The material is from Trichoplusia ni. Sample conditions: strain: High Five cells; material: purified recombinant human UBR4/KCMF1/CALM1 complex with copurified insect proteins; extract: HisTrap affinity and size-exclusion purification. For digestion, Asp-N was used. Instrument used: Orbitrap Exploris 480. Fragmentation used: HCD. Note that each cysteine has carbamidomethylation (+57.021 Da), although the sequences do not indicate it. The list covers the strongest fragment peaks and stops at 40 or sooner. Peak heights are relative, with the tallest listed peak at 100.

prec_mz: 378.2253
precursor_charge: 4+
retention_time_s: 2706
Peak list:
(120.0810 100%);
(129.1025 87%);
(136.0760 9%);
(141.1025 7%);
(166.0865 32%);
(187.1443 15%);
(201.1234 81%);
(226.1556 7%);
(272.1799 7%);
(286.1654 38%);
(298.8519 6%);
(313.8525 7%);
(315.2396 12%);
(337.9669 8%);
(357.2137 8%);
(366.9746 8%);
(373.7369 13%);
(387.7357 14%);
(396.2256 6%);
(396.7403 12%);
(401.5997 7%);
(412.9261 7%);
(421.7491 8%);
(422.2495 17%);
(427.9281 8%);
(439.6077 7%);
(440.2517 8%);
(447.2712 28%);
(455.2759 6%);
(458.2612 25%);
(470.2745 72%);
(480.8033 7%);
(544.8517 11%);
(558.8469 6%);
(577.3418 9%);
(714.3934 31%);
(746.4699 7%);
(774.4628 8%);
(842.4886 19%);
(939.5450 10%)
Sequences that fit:
- DIKTLPKKRTYF (0.99)
PTMs: none; Theoretical neutral mass: 1508.8715 Da; Share of listed intensity explained: 57%; Backbone bonds with an ion: 7 of 11; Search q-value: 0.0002; From protein: Kinesin-like protein KIF20B isoform X1 (LOC113499871, A0A7E5W7P1); Position in protein: 1044-1055; Order not fixed by the main ion series: D1-I2, K8-Y11
Marked peaks: imm(F) 120.0810, a2 201.1234, y7²⁺ 470.2745, y1 166.0865, y5 714.3934, b4 458.2612, y6 842.4886, y7 939.5450, imm(Y) 136.0760, y9²⁺ 577.3418, internal PKKRTY 774.4628, y10³⁺ 427.9281, y6²⁺ 421.7491, b4-H2O 440.2517, b3 357.2137, y7³⁺ 313.8525, internal PK 226.1556